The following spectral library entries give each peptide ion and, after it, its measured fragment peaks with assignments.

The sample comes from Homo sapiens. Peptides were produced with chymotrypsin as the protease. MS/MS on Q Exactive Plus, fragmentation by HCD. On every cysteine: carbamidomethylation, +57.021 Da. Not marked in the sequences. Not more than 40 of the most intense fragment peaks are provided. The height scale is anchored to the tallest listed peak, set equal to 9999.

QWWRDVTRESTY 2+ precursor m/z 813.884
120.0805   544
129.1021   1786
136.0755   876 "imm. Y"
159.0909   861 "imm. W"
182.0808   756 "y1+"
201.1237   457 "VT internal"
210.0246   560
283.1300   451 "y2+"
287.1501   644 "a2+"
299.1722   532
565.2913   565
570.3057   855
629.3095   520 "b9++"
629.8096   590 "b9++ isotope"
655.3055   517 "y5+"
657.3185   628 "b4+"
683.3957   726
709.3435   491
723.3529   479 "b11++"
723.8500   741 "b11++ isotope"
724.3469   906 "b11++ 2nd isotope"
730.3669   468
732.3533   3411
756.3414   474 "y6+"
772.3499   1169 "b5+"
783.3639   514
791.8640   639
792.3719   979
796.3605   1536
804.8789   5105 "precursor-H2O++"
805.3772   9999 "precursor-NH3++"
855.4149   1258 "y7+"
856.4335   604
879.4565   659
879.9445   491
970.4420   887 "y8+"
993.5121   598
1032.4729   671
1032.9597   1067
1295.5995   709 "y10-NH3+"
Match confidence: 99%